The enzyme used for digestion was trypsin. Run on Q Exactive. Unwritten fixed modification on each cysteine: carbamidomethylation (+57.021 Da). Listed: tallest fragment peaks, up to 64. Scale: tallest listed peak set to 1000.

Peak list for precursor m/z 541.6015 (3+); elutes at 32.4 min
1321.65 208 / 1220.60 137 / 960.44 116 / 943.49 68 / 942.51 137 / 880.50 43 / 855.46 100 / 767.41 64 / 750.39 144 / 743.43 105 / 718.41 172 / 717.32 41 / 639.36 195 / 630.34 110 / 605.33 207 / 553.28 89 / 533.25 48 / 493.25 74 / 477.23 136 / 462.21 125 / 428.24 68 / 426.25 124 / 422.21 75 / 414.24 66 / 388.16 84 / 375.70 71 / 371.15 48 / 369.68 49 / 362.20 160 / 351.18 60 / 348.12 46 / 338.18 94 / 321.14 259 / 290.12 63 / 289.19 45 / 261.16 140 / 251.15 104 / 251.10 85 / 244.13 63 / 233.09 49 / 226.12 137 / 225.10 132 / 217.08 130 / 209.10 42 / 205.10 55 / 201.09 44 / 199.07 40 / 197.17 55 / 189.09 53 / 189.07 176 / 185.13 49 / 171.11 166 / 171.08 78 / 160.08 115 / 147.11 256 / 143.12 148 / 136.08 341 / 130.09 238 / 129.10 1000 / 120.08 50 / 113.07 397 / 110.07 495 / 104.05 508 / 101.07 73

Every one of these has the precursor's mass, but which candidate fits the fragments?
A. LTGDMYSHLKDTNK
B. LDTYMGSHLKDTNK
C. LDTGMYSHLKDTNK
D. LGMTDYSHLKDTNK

Pick D, LGMTDYSHLKDTNK. A count of matched b and y ions gives 10 for A, 9 for B, 10 for C and 13 for D.

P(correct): 0.99
Peaks accounted for:
147.11	y1+
261.16	y2+
362.20	y3+
477.23	y4+
605.33	y5+
718.41	y6+
855.46	y7+
428.24	y7++
942.51	y8+
553.28	y9++
1220.60	y10+
1321.65	y11+
171.11	b2+
129.10	y1-H2O+
130.09	y1-NH3+
244.13	y2-NH3+
143.12	a2+
189.07	internal GM
189.09	internal TD-CO
199.07	internal TD-H2O
205.10	internal MT-CO
217.08	internal TD
225.10	internal SH
233.09	internal MT
251.10	internal YS
251.15	internal HL
290.12	internal GMT
338.18	internal SHL
348.12	internal MTD
388.16	internal YSH
104.05	imm M
110.07	imm H
136.08	imm Y
Likely co-fragmented peptide: KIAESTLLQGGVHAAK (3+), giving y3+ 289.19, y4+ 426.25, b6+ 630.34, y7+ 639.36, y9+ 880.50